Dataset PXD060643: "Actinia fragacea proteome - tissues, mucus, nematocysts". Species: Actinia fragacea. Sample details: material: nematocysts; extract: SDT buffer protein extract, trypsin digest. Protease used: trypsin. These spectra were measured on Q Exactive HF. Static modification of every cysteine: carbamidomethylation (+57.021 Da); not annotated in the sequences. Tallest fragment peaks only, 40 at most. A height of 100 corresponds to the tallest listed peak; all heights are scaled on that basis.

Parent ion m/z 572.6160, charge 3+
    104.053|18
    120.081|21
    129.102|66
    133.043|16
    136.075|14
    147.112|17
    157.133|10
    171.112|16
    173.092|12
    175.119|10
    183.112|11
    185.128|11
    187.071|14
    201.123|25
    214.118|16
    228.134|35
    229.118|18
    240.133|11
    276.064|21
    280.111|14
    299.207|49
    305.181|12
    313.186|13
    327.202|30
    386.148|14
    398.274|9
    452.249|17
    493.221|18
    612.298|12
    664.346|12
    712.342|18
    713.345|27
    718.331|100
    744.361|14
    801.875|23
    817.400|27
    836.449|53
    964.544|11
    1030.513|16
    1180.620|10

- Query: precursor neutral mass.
  Applying (m/z − 1.00728) × 3 yields 1714.826 Da.

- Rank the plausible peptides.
  IDCFSEKPTSVFGTK (confident)

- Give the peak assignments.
  y1-H2O 129.102, y8 836.449, a2 201.123, y14^2 801.875, immonium F 120.081, b2 229.118, y1 147.112, y4 452.249, immonium C(cam) 133.043, y13^2 744.361, y12^2 664.346, y3 305.181, y9 964.544, y11 1180.620
Another precursor seems to contribute: LGGVVPQCWK, 2+, precursor 572.30. Ions: b2 171.112, b3 228.134, b4 327.202, y3 493.221, y5 718.331, y6 817.400, y9 1030.513